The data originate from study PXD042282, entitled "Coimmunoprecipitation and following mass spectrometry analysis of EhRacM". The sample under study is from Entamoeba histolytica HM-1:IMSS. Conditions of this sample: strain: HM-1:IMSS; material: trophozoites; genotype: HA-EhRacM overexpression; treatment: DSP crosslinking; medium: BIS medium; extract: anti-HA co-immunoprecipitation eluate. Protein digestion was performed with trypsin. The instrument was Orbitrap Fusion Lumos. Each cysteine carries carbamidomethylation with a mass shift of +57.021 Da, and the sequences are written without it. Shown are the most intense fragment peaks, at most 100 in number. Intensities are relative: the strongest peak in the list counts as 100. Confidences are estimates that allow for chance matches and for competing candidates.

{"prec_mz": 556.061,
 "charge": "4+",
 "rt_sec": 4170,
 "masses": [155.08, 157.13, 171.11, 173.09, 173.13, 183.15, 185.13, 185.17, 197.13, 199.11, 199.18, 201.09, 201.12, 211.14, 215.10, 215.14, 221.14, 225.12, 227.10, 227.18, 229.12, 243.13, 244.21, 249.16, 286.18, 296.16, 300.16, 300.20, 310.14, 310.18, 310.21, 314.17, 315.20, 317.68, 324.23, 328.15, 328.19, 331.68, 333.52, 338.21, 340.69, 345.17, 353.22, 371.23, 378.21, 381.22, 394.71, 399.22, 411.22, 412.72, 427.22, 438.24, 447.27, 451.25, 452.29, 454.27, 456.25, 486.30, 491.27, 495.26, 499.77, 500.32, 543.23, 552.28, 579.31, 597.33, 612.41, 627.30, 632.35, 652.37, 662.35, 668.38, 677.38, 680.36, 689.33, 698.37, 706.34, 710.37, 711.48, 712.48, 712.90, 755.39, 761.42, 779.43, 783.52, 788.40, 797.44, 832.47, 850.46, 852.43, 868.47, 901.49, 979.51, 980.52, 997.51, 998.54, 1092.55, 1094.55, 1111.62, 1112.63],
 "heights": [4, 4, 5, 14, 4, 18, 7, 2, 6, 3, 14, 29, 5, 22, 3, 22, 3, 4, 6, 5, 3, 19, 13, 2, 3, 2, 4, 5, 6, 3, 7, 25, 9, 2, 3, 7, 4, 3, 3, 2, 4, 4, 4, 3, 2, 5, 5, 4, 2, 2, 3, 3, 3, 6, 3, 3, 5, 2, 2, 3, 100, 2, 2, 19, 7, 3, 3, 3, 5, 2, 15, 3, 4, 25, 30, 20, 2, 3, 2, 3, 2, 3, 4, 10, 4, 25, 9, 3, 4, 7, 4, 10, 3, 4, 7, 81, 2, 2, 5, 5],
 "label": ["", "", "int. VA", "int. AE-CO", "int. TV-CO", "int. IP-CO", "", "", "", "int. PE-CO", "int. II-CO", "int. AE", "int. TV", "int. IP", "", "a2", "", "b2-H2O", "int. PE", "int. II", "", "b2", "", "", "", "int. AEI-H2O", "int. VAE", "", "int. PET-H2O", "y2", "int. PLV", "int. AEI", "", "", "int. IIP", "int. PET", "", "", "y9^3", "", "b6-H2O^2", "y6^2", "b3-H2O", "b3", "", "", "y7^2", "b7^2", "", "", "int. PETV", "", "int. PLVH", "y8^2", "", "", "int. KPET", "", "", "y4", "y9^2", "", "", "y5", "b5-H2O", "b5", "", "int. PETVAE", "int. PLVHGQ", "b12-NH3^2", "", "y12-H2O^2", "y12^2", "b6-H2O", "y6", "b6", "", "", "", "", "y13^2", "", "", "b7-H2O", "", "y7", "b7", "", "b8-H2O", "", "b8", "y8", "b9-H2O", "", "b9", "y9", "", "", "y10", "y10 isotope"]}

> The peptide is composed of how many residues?
Residues: 20.

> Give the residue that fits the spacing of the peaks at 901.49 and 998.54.
The separation is 97.05, consistent with proline (P) at residue mass 97.05.

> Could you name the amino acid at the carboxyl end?
The residue is lysine (K).

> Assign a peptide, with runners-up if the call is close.
ELKPETVAEIIPLVHGQGYK, 99%
Further peaks fit a co-eluting peptide: VDLAVIAIPAK, 2+, precursor 555.35. Ions: 215.10 is b2; 315.20 is y3; 328.19 is b3; 612.41 is y6; 711.48 is y7